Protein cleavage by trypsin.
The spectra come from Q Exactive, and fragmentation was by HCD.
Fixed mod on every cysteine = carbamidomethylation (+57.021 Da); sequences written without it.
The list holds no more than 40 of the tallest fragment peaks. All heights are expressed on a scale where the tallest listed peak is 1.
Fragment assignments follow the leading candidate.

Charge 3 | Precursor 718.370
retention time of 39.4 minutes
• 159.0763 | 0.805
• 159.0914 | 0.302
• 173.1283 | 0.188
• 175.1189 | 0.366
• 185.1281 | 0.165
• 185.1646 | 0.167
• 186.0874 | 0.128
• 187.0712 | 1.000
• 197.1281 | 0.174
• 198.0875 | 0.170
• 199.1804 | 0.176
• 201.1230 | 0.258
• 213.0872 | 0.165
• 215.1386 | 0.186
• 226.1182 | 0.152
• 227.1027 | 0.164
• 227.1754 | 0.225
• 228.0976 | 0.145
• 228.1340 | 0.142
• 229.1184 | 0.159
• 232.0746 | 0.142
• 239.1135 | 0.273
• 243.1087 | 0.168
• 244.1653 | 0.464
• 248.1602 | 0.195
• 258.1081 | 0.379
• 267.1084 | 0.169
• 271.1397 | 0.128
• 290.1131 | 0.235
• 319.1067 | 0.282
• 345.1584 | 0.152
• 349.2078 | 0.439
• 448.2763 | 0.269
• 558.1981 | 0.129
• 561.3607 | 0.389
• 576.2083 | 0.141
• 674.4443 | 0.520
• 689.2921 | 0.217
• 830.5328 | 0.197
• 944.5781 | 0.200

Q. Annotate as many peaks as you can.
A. 248.1602 y2, 349.2078 y3, 448.2763 y4, 561.3607 y5, 674.4443 y6, 830.5328 y8, 944.5781 y9, 187.0712 b2, 258.1081 b3, 576.2083 b6, 689.2921 b7, 558.1981 b6-H2O, 159.0763 a2, 173.1283 internal VT-CO, 185.1281 internal AI, 186.0874 internal AN, 199.1804 internal IL-CO, 201.1230 internal VT, 227.1754 internal IL, 232.0746 internal CA, 243.1087 internal ANG, 271.1397 internal NGV, 319.1067 internal ASC, 345.1584 internal CAI

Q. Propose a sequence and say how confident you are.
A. DAASCAIYGSAAANGVILVTTK, 99%

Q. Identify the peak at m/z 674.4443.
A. The peak at m/z 674.4443 belongs to y6, i.e. the last 6 residues (ILVTTK), charge 1+.